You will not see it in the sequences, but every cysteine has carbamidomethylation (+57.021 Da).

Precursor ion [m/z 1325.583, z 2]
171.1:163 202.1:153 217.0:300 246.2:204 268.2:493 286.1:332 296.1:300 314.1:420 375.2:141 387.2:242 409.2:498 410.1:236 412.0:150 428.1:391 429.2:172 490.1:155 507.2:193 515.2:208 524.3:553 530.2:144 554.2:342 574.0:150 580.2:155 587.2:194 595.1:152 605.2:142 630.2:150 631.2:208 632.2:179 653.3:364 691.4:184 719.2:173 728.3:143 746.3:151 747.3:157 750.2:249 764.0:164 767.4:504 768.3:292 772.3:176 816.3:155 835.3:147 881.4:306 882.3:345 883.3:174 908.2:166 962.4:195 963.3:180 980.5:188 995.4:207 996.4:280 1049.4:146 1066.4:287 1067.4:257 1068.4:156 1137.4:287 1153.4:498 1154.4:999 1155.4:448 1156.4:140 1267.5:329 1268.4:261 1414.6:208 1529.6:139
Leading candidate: DTSTPSENSGFNFISANNNEDYVK (very strong, 99%)
PTMs: none
Elemental formula: C112H164N30O45
Theoretical neutral mass: 2649.1467 Da
Explained intensity: 32%
Bonds covered: 10 of 23
From protein: Hemolysin-type calcium-binding region (Tery_1355, Q116A6)
Position in protein: 152-175
Order not shown by the fragments: D1-T2, S3-I14, V23-K24
Fragment annotation: {"246.2": "y2", "409.2": "y3", "524.3": "y4", "653.3": "y5", "767.4": "y6", "881.4": "y7", "995.4": "y8", "1066.4": "y9", "1153.4": "y10", "217.0": "b2", "507.2": "y4-NH3", "750.2": "y6-NH3", "1049.4": "y9-NH3", "286.1": "b3-H2O", "387.2": "b4-H2O", "768.3": "y6 iso1"}

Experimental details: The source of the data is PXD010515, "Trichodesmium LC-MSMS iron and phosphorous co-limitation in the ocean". The sample is from Trichodesmium erythraeum IMS101. Proteins were digested with trypsin. The peptides were measured on Orbitrap Fusion. The fragment scans are low resolution (about ±0.5 m/z).